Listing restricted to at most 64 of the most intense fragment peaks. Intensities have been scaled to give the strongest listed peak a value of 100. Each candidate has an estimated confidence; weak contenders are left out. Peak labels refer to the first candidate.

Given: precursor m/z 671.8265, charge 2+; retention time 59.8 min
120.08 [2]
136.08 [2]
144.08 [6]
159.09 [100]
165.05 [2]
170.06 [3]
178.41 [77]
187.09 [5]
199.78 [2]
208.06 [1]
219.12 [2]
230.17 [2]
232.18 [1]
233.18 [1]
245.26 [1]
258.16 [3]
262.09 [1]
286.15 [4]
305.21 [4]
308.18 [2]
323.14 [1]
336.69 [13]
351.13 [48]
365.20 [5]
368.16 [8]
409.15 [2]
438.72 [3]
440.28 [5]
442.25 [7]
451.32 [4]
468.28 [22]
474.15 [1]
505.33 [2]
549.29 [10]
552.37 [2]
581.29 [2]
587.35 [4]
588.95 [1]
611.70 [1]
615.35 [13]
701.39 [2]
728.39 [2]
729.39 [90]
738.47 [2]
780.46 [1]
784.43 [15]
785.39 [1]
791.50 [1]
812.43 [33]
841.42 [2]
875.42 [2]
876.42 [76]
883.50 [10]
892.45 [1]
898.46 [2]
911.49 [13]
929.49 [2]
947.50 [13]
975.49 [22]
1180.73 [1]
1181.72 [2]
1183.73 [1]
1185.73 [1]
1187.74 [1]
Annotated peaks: 368.16 is y2 +WY; 468.28 is b1 +[TMTpro]-Y; 615.35 is b2 +F; 729.39 is b4 +GG; 876.42 is b5 +M[Oxidation]; 975.49 is b6 +V; 812.43 is b5-CH4SO; 911.49 is b6-CH4SO; 440.28 is a1; 587.35 is a2; 701.39 is a4; 947.50 is a6; 258.16 is int. VW-CO; 262.09 is int. GGM[Oxidation]; 286.15 is int. VW; 409.15 is int. FGGM[Oxidation]; 120.08 is imm F; 136.08 is imm Y; 159.09 is imm W; 305.21 is whole tag
Matches:
#1 [TMTpro]-YFGGM[Oxidation]VWY, probability 98%
Calculated monoisotopic mass: 1341.6388 Da
Precursor mass error: -0.3 ppm
Matched intensity: 62%
Bond coverage: 5 of 7
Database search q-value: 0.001
Organism: Homo sapiens
Order taken from the database: W7-Y8

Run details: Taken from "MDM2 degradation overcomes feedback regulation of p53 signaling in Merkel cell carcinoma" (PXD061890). Taxonomy: Homo sapiens. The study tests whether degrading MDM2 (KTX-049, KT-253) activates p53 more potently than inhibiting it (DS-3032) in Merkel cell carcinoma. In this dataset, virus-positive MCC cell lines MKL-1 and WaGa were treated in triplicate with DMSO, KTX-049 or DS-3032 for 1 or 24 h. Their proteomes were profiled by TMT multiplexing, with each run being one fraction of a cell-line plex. The enzyme used for digestion was trypsin. Fragmentation was carried out by HCD, with Orbitrap Fusion Lumos as the instrument.